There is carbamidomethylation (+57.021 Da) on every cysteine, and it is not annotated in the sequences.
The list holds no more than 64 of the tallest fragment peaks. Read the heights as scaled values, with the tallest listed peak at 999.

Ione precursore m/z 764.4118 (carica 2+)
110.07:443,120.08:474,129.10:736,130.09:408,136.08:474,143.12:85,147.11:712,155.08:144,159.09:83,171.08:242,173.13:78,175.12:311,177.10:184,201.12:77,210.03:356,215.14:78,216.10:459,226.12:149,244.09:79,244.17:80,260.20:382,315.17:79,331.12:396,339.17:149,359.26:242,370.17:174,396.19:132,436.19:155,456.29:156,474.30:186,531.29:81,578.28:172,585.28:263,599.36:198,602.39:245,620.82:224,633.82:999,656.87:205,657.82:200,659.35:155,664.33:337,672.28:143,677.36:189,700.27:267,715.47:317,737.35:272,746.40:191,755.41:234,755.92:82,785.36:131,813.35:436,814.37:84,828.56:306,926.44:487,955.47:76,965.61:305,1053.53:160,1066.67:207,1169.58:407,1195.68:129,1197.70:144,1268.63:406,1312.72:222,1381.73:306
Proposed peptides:
  SQN(deam)MTHIIKDVIK 99%
Molecular formula: C66H114N18O21S; Protein: Collagen alpha-6(VI) chain (COL6A6, A6NMZ7); Taxon: Homo sapiens
Assignments:
110.07:443 (imm. H),120.08:474 (unassigned),129.10:736 (y1-H2O),130.09:408 (y1-NH3),136.08:474 (unassigned),143.12:85 (unassigned),147.11:712 (y1),155.08:144 (unassigned),159.09:83 (unassigned),171.08:242 (unassigned),173.13:78 (unassigned),175.12:311 (unassigned),177.10:184 (unassigned),201.12:77 (unassigned),210.03:356 (unassigned),215.14:78 (unassigned),216.10:459 (b2),226.12:149 (unassigned),244.09:79 (internal-QN(deam)),244.17:80 (unassigned),260.20:382 (y2),315.17:79 (unassigned),331.12:396 (b3),339.17:149 (unassigned),359.26:242 (y3),370.17:174 (unassigned),396.19:132 (unassigned),436.19:155 (unassigned),456.29:156 (y4-H2O),474.30:186 (y4),531.29:81 (unassigned),578.28:172 (unassigned),585.28:263 (b10++),599.36:198 (y10++),602.39:245 (y5),620.82:224 (unassigned),633.82:999 (unassigned),656.87:205 (y11++),657.82:200 (unassigned),659.35:155 (unassigned),664.33:337 (unassigned),672.28:143 (unassigned),677.36:189 (unassigned),700.27:267 (b6),715.47:317 (y6),737.35:272 (unassigned),746.40:191 (unassigned),755.41:234 (parent-H2O++),755.92:82 (unassigned),785.36:131 (a7),813.35:436 (b7),814.37:84 (unassigned),828.56:306 (y7),926.44:487 (b8),955.47:76 (unassigned),965.61:305 (y8),1053.53:160 (unassigned),1066.67:207 (y9),1169.58:407 (b10),1195.68:129 (unassigned),1197.70:144 (y10),1268.63:406 (b11),1312.72:222 (y11),1381.73:306 (b12)

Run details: Source organism: Homo sapiens. Note that fragmentation was by HCD.